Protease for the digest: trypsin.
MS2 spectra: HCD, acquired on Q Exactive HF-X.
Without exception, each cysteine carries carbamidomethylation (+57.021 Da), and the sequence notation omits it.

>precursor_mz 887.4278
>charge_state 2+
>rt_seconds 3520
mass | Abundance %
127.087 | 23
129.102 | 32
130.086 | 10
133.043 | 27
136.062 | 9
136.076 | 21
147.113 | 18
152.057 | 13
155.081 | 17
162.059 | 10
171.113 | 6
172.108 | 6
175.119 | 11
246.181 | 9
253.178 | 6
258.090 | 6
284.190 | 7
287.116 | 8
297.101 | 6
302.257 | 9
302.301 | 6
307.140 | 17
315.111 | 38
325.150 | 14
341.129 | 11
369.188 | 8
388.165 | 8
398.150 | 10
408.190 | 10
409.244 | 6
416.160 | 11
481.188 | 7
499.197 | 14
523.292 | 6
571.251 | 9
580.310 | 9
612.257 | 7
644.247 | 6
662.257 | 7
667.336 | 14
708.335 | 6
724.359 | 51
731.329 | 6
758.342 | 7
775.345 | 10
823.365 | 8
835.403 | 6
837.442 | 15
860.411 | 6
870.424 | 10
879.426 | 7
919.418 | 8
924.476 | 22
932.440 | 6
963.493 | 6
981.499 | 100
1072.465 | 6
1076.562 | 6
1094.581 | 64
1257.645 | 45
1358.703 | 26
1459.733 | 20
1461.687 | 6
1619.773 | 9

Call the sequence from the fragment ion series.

Taking the precursor at m/z 887.4278 with its charge of 2+, we get a neutral mass of 1772.841 Da.

y ions in order from the C-terminus, measured from water plus a proton (19.018):
y1 147.113: +128.095 = K
y2 246.181: +99.068 = V
y3 409.244: +163.063 = Y
y4 523.292: +114.048 = N
y5 580.310: +57.018 = G
y6 667.336: +87.026 = S
y7 724.359: +57.023 = G
y8 837.442: +113.083 = L/I
y9 924.476: +87.034 = S
y10 981.499: +57.023 = G
y11 1094.581: +113.082 = L/I
y12 1257.645: +163.064 = Y
y13 1358.703: +101.058 = T
y14 1459.733: +101.030 = T
y15 1619.773: +160.040 = C(+57.02)
MH+ exceeds the last y ion by 154.08, corresponding to tentatively G + P, order unknown

Here is the b series, read from the N-terminus and starting from a proton (1.007):
b2 155.081: +154.074 = tentatively G + P, order unknown
b3 315.111: +160.030 = C(+57.02)
b4 416.160: +101.049 = T

So far the sequence reads <gap 154.074>CTTYLGSLGSGNYVK, with masses in place of the unread parts. Mass does not tell L from I, so L stands for either.

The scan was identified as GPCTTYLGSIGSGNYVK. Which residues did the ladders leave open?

GP weighs 154.074, for the gap of 154.074.
The peptide's calculated mass is 1772.840 Da.

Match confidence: 0.99
Identified fragments: 147.113 = y1; 246.181 = y2; 409.244 = y3; 523.292 = y4; 580.310 = y5; 667.336 = y6; 724.359 = y7; 837.442 = y8; 924.476 = y9; 981.499 = y10; 1094.581 = y11; 1257.645 = y12; 1358.703 = y13; 1459.733 = y14; 1619.773 = y15; 155.081 = b2; 315.111 = b3; 416.160 = b4; 129.102 = y1-H2O; 130.086 = y1-NH3; 963.493 = y10-H2O; 1076.562 = y11-H2O; 297.101 = b3-H2O; 398.150 = b4-H2O; 499.197 = b5-H2O; 662.257 = b6-H2O; 775.345 = b7-H2O; 127.087 = a2; 287.116 = a3; 388.165 = a4; 171.113 = internal LG; 258.090 = internal PC; 133.043 = imm C(cam); 136.076 = imm Y